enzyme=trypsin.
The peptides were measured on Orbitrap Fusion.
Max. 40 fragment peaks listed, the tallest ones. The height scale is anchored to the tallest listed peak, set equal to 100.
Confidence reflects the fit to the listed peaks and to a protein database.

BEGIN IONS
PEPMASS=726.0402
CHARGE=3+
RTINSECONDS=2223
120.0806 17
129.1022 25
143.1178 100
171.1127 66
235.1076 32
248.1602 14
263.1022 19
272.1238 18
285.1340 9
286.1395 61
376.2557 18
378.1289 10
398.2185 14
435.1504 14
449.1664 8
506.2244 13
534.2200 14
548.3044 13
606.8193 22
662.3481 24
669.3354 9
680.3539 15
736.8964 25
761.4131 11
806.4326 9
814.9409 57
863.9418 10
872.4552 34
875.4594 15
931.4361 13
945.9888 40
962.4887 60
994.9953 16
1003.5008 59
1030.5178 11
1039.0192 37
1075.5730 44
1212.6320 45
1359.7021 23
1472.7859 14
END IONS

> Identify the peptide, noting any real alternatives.
VADFDGVLFHISNVNGDKTK
Certainty: 99%

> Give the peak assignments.
- 120.0806: imm F
- 129.1022: y1-H2O
- 143.1178: a2
- 171.1127: b2
- 235.1076: internal-DF-CO
- 248.1602: y2
- 263.1022: internal-DF
- 272.1238: internal-DGV
- 285.1340: internal-FH
- 286.1395: b3
- 376.2557: y3
- 378.1289: internal-DFD
- 398.2185: internal-LFH
- 435.1504: internal-DFDG
- 449.1664: internal-ADFD
- 548.3044: y5
- 606.8193: y11 2+
- 662.3481: y6
- 669.3354: y18 3+
- 680.3539: y12 2+
- 736.8964: y13 2+
- 761.4131: y7
- 806.4326: y15-NH3 2+
- 814.9409: y15 2+
- 863.9418: y16-NH3 2+
- 872.4552: y16 2+
- 875.4594: y8
- 945.9888: y17 2+
- 962.4887: y9
- 994.9953: y18-NH3 2+
- 1003.5008: y18 2+
- 1039.0192: y19 2+
- 1075.5730: y10
- 1212.6320: y11
- 1359.7021: y12
- 1472.7859: y13